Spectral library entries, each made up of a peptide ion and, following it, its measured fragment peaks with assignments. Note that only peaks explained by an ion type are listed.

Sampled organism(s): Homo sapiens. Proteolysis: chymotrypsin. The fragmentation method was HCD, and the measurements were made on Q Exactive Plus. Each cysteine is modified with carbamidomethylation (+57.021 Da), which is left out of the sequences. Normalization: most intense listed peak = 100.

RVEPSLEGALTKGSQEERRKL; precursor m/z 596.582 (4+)
(102.055 42) [immonium E]
(120.081 23) [b2-NH3++]
(242.186 21) [y2-H2O+]
(351.223 22) [y5++]
(385.218 27) [b3+]
(434.729 19) [b8++]
(505.961 13) [y13+++]
(524.964 37) [y14+++]
(551.291 34) [b5-H2O+]
(551.801 47) [y9++]
(567.981 16) [y15+++]
(568.309 29) [b11-H2O++]
(569.303 70) [b5+]
(592.073 29) [precursor-H2O++++]
(592.332 36) [precursor-NH3++++]
(615.847 41) [y10++]
(654.393 15) [a6+]
(666.372 100) [y11++]
(682.386 56) [b6+]
(722.915 45) [y12++]
(758.427 19) [y13++]
(786.941 100) [y14++]
(811.427 24) [b7+]
(851.461 48) [y15++]
(868.451 30) [b8+]
(939.489 35) [b9+]
Estimated probability: 0.99

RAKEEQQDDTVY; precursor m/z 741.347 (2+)
(101.071 18) [immonium Q]
(102.055 12) [immonium E]
(173.128 13) [int. TV-CO]
(182.082 23) [y1+]
(201.123 18) [int. TV]
(228.146 16) [b2+]
(281.149 21) [y2+]
(356.243 10) [b3+]
(484.726 19) [b8-NH3++]
(493.238 45) [b8++]
(542.242 27) [b9-NH3++]
(550.751 64) [b9++]
(592.272 100) [b10-H2O++]
(601.275 73) [b10++]
(614.323 22) [b5+]
(641.803 42) [b11-H2O++]
(650.809 44) [b11++]
(732.839 15) [precursor-NH3++]
(870.442 18) [b7+]
(985.458 20) [b8+]
(1100.497 25) [b9+]
(1183.526 15) [b10-H2O+]
(1201.530 32) [b10+]
Estimated probability: 0.99